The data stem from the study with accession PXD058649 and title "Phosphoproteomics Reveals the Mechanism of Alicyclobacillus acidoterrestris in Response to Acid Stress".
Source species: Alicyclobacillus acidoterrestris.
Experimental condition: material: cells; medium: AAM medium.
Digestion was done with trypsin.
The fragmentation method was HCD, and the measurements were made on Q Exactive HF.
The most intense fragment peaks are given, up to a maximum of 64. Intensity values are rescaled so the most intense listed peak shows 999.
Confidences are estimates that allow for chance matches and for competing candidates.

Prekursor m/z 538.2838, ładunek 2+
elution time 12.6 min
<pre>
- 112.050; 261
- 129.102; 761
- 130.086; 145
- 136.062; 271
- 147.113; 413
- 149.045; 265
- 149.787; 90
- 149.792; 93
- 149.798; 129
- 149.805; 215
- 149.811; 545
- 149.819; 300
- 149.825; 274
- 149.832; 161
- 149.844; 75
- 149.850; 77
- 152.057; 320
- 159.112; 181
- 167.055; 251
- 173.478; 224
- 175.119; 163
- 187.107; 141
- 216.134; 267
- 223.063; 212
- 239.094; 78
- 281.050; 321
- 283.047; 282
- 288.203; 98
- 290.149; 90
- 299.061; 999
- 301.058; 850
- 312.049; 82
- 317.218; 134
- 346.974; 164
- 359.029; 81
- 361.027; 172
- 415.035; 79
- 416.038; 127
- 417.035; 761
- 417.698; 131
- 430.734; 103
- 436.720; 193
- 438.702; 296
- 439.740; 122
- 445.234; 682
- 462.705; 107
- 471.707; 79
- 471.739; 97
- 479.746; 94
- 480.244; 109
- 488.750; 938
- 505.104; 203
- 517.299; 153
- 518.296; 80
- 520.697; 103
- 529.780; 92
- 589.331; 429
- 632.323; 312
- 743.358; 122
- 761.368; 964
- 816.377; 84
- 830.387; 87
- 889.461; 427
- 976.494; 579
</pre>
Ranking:
1) VSKEDAEGIK	confident, 99%
Mods: none; Matched intensity: 38%; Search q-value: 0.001; Source protein: Large ribosomal subunit protein bL12 (rplL, T0BZS6); Residues: 100-109; Taxon: Alicyclobacillus acidoterrestris; Neutral mass: 1074.553 Da; Order not shown by the fragments: A6-E7
Fragment ions:
| m/z | ion |
|---|---|
| 147.113 | y1 |
| 317.218 | y3 |
| 517.299 | y5 |
| 632.323 | y6 |
| 761.368 | y7 |
| 889.461 | y8 |
| 445.234 | y8++ |
| 976.494 | y9 |
| 488.750 | y9++ |
| 187.107 | b2 |
| 816.377 | b8 |
| 129.102 | y1-H2O |
| 130.086 | y1-NH3 |
| 743.358 | y7-H2O |
| 436.720 | y8-NH3++ |
| 479.746 | y9-H2O++ |
| 159.112 | a2 |
| 480.244 | y9-H2O++ isotope |